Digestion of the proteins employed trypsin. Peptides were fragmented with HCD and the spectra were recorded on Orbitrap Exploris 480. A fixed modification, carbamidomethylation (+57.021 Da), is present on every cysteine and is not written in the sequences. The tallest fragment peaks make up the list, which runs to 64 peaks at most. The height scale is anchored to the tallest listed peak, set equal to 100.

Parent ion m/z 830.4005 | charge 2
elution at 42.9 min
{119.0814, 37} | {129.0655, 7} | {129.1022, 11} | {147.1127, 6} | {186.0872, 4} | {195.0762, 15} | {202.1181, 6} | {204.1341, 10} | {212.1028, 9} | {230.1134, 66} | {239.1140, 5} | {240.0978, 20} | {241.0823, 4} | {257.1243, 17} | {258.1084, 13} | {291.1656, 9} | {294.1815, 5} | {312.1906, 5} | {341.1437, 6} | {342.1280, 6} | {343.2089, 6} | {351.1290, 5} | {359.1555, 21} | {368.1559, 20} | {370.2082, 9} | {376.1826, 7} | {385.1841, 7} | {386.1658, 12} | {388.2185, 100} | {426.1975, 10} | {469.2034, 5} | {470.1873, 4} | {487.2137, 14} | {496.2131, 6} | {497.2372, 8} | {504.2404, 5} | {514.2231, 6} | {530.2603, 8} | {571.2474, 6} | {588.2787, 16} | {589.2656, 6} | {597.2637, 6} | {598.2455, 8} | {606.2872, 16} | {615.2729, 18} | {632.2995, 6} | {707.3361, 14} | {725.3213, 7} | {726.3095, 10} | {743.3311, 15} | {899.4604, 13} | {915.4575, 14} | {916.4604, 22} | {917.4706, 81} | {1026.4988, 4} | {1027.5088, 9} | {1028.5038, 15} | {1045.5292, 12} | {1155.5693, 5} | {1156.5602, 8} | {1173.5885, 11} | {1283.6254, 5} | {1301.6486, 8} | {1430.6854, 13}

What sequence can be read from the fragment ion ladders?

Converting the precursor at m/z 830.4005 (2+) to neutral mass gives 1658.786 Da.

For the y series, read from the C-terminus and start from water plus a proton (19.018):
y1 147.1127: +128.0949 = K
y2 204.1341: +57.0214 = G
y3 291.1656: +87.0315 = S
y4 388.2185: +97.0529 = P
y ion 606.2872: +218.0687 = a gap, perhaps A + M(+15.99), or M + S
y ion 707.3361: +101.0489 = T
y ion 917.4706: +210.1345 = a gap, perhaps L/I + P
y ion 1045.5292: +128.0586 = Q
y ion 1173.5885: +128.0593 = Q
y ion 1301.6486: +128.0601 = Q
y ion 1430.6854: +129.0368 = E
The last y ion falls 229.11 short of MH+, which corresponds to a gap, perhaps Q + T

Take a proton (1.007) as the start and read the b series from the N-terminus:
b2 230.1134: +229.1061 = a gap, perhaps Q + T
b3 359.1555: +129.0421 = E
b4 487.2137: +128.0582 = Q
b5 615.2729: +128.0592 = Q
b6 743.3311: +128.0582 = Q

Reading, N- to C-terminus: [229.1061]EQQQ[210.1345]T[218.0687]PSGK (unresolved stretches are given as masses).

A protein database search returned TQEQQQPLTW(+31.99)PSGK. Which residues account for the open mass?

The gap of 229.1061 is TQ, calculated 229.106.
The gap of 210.1345 is PL, calculated 210.137.
The gap of 218.0687 is W(+31.99), calculated 218.069.
Whole peptide: calculated 1658.790 Da, measured 1658.786.

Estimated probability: 0.90
Peak labels:
y4	388.2185
y8	917.4706
b2	230.1134
b3	359.1555
int(QE-H2O)	240.0978
int(QEQ-H2O)	368.1559
b5	615.2729
int(QQ)	257.1243
y5-H2O	588.2787
y5	606.2872
b6	743.3311
y9-NH3	1028.5038
y6	707.3361
b4	487.2137
y12	1430.6854
y8-H2O	899.4604
int(QE)	258.1084
y9	1045.5292
int(QEQ)	386.1658
y1-H2O	129.1022
y10	1173.5885
y2	204.1341
b6-NH3	726.3095
y4-H2O	370.2082
y3	291.1656
b2-H2O	212.1028
int(PLTW(+31.99))	530.2603
y10-NH3	1156.5602
b5-NH3	598.2455
y11	1301.6486
b6-H2O	725.3213
int(QQQ)	385.1841
b5-H2O	597.2637
a2	202.1181
int(QEQQ)	514.2231
b3-NH3	342.1280
y5-NH3	589.2656
b3-H2O	341.1437
y1	147.1127
int(PLT)	312.1906
y10-H2O	1155.5693
b4-H2O	469.2034
int(PLT-H2O)	294.1815
y11-H2O	1283.6254
b4-NH3	470.1873